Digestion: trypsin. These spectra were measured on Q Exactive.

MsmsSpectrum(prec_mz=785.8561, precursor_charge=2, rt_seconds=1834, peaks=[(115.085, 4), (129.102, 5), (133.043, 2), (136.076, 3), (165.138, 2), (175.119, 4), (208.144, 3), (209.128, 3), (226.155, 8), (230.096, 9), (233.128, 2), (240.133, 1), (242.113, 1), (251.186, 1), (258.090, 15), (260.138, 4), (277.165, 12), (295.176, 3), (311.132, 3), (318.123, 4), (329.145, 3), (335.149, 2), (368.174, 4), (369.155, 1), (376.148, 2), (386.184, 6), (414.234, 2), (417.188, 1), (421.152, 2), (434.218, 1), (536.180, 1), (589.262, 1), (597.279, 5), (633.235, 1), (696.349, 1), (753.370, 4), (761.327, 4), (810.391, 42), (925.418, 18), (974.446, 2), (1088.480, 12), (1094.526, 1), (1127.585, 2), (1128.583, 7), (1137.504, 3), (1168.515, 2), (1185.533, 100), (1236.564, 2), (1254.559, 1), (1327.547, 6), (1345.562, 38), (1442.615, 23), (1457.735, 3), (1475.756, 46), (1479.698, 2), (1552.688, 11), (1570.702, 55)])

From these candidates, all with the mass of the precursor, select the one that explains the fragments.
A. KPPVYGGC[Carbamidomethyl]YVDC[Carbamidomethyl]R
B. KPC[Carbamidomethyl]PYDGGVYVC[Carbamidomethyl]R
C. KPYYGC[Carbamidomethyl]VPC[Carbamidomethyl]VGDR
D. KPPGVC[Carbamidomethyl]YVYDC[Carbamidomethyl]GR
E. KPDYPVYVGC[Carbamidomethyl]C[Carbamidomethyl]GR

B
Match counts for b and y ions: 6 for A, 18 for B, 4 for C, 4 for D and 4 for E.

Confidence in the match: 90%
Assigned peaks:
y10 1185.533
prec 1570.702
y7 810.391
y11 1345.562
y12 1442.615
y8 925.418
int. PC[Carbamidomethyl] 258.090
y9 1088.480
int. PC[Carbamidomethyl]-CO 230.096
b2 226.155
b3 386.184
y11-H2O 1327.547
y4 597.279
y1 175.119
b3-H2O 368.174
b6 761.327
y6 753.370
y2-NH3 318.123
Imm-Y 136.076
b2-H2O 208.144
b10 1137.504
b2-NH3 209.128
int. DGGV 329.145
y2 335.149
Imm-C(cam) 133.043
y10-NH3 1168.515
int. C[Carbamidomethyl]PY 421.152
b9 974.446
b11 1236.564
int. PYD 376.148
b3-NH3 369.155
int. PC[Carbamidomethyl]PYD 633.235
y3 434.218
int. C[Carbamidomethyl]PYD 536.180
int. PYDGGV 589.262
y5 696.349
y3-NH3 417.188